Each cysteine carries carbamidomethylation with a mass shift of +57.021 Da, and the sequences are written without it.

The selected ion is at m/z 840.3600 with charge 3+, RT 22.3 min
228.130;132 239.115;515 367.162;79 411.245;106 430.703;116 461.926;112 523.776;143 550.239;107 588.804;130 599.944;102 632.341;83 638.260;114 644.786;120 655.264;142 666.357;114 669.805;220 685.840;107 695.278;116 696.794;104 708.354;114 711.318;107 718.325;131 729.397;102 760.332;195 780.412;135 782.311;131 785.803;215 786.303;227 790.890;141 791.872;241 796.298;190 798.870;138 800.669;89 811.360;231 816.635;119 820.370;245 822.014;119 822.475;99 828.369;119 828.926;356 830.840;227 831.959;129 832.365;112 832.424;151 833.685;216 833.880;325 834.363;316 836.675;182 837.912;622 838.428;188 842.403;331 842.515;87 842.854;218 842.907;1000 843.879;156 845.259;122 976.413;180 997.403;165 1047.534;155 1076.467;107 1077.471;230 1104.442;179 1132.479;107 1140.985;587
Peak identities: b2 at 239.115 | y3 at 411.245 | y9²⁺ at 523.776 | b6 at 655.264 | y14²⁺ at 811.360 | parent-H2O³⁺ at 834.363 | y17²⁺ at 976.413 | b18²⁺ at 997.403 | y19²⁺ at 1076.467 | b20²⁺ at 1104.442 | y20-NH3²⁺ at 1132.479 | y20²⁺ at 1140.985
Suggested sequence: THEEASQDSDEDEHQLAADVHR
Chance of being right: 90%
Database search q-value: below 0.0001; Measured neutral mass: 2518.058 Da; Order not fixed by the main ion series: T1-H2, E4-A5, Q7-D8, S9-E13, H14-A18, H21-R22

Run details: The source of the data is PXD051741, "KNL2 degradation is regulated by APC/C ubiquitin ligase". Organism of origin: Arabidopsis thaliana. Experimental condition: extract: IgG bead affinity purification, in-gel tryptic digest. The digestion used trypsin. The instrument was maXis.